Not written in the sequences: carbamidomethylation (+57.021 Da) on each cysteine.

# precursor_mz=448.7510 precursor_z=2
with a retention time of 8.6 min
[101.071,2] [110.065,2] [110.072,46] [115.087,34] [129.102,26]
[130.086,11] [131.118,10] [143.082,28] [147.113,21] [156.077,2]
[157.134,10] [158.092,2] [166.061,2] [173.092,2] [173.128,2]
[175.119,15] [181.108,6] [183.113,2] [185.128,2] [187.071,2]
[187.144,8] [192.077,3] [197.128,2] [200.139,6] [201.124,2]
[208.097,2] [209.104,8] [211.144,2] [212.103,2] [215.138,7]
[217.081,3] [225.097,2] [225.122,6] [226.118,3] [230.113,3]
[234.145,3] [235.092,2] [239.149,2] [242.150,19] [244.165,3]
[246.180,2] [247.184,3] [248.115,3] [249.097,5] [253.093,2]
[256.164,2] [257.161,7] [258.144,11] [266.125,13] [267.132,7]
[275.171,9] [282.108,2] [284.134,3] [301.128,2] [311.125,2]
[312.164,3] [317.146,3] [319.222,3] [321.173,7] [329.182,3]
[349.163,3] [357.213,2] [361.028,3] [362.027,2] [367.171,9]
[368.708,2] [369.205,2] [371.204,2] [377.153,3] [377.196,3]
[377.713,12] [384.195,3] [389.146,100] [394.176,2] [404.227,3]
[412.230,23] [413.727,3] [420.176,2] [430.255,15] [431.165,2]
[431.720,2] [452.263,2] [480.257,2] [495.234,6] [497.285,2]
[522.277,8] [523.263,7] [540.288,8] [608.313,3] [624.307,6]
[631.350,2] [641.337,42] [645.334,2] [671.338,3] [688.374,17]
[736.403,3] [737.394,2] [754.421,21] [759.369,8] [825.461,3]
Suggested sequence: AALTQHQK
P(correct): 99%
Other possibilities: none found
Modified residues: none
Calculated monoisotopic mass: 895.4876 Da
Mass error: -0.1 ppm
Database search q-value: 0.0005
Stretches of unproven order: none
Assigned peaks: 110.072 (H immonium), 641.337 (y5), 115.087 (a2), 143.082 (b2), 129.102 (y1-H2O), 412.230 (y3), 147.113 (y1), 754.421 (y6), 266.125 (internal QH), 377.713 (y6 2+), 258.144 (y2-NH3), 130.086 (y1-NH3), 157.134 (internal AL-CO), 367.171 (internal TQH), 275.171 (y2), 540.288 (y4), 187.144 (internal LT-CO), 522.277 (y4-H2O), 215.138 (internal LT), 321.173 (y5 2+), 257.161 (y2-H2O), 523.263 (y4-NH3), 495.234 (internal TQHQ), 624.307 (y5-NH3), 230.113 (internal TQ), 825.461 (y7), 736.403 (y6-H2O), 404.227 (y7-H2O 2+), 312.164 (y5-H2O 2+), 349.163 (internal TQH-H2O), 357.213 (b4), 480.257 (internal LTQH), 185.128 (internal AL), 101.071 (Q immonium), 368.708 (y6-H2O 2+), 737.394 (y6-NH3), 197.128 (internal LT-H2O), 256.164 (b3), 369.205 (y6-NH3 2+), 212.103 (internal TQ-H2O)

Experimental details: The peptides come from proteins digested with trypsin. The spectra were recorded on Q Exactive.